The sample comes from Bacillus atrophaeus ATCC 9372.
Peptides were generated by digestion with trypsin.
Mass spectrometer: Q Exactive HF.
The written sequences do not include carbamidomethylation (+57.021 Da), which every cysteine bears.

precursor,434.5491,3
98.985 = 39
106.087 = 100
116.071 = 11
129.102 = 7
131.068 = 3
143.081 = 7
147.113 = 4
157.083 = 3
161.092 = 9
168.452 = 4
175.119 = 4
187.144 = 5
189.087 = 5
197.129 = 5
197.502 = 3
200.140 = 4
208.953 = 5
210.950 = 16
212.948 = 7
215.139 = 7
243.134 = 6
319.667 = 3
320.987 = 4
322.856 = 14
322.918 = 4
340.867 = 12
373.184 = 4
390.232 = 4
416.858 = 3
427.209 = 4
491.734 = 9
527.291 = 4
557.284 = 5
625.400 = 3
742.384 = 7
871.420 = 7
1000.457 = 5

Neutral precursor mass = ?
Neutral mass: 1300.625 Da; formula: (m/z − 1.00728) × 3.

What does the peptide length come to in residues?
Residues: 12.

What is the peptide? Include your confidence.
* STLEESQHTAAK - almost certain

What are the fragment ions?
161.092  a2
491.734  y9-H2O(2+)
129.102  y1-H2O
871.420  y8
742.384  y7
189.087  b2
1000.457  y9
557.284  y10(2+)
147.113  y1
390.232  y4
200.140  y2-H2O
427.209  y8-H2O(2+)
527.291  y5
319.667  y6-NH3(2+)

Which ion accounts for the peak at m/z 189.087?
For m/z 189.087, the assignment is b2: the first 2 residues (ST), charge 1+.